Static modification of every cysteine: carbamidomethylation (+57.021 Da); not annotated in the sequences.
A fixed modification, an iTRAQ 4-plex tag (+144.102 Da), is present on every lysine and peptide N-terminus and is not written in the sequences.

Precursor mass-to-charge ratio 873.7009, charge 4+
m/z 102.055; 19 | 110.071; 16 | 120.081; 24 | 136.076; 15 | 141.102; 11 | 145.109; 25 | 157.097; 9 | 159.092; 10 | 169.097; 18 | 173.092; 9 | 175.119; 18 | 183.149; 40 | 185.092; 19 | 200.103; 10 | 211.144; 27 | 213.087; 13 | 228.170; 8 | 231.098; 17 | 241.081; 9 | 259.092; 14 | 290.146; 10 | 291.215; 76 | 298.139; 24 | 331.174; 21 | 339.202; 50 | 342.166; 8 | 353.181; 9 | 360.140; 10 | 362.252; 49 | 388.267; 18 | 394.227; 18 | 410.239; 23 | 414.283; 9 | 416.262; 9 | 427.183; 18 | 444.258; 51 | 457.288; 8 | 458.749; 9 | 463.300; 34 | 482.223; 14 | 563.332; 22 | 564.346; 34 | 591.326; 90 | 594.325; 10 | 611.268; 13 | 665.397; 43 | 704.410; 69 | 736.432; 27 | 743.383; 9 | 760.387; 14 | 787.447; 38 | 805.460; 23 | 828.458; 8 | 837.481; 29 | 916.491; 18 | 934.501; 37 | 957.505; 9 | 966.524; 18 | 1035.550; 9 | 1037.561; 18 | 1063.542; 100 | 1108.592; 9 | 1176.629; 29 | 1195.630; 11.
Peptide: GELFLTEEIPIQAPSPAEETSAAETATTTAK
Conf.: 0.99
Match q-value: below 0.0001; From protein: Fibrous sheath CABYR-binding protein (Fscb, A1EGX6); Residues: 261-291; Organism: Mus musculus; Neutral mass: 3490.774 Da; Order taken from the database: G1-E2, P10-T20
Fragment ions:
- y1, 291.22
- y2, 362.25
- y3, 463.30
- y4, 564.35
- y5, 665.40
- y6, 736.43
- y7, 837.48
- y8, 966.52
- y9, 1037.56
- y10, 1108.59
- y11, 1195.63
- b2, 331.17
- b3, 444.26
- b4, 591.33
- b5, 704.41
- b6, 805.46
- b7, 934.50
- b8, 1063.54
- b9, 1176.63
- y7-H2O++, 410.24
- b6-H2O, 787.45
- b7-H2O, 916.49
- a3, 416.26
- a4, 563.33
- a8, 1035.55
- internal AP-CO, 141.10
- internal PS-CO, 157.10
- internal AP, 169.10
- internal TA, 173.09
- internal IP-CO, 183.15
- internal PS, 185.09
- internal QA, 200.10
- internal IP, 211.14
- internal TE-H2O, 213.09
- internal TE, 231.10
- internal EE-H2O, 241.08
- internal EE, 259.09
- internal PAE, 298.14
- internal PIQ, 339.20
- internal APSP, 353.18
- internal TEE, 360.14
- internal PAEE, 427.18
- internal PSPAE, 482.22
- internal PIQAPS, 594.33
- internal PSPAEE, 611.27
- Imm-E, 102.06
- Imm-F, 120.08
- tag ion, 145.11

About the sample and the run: The origin of the sample is Mus musculus. Conditions of this sample: material: sperm; itraq mix: Cmtm4 knockout and wild type. Proteins were proteolysed with trypsin. Mass spectrometer used: Q Exactive.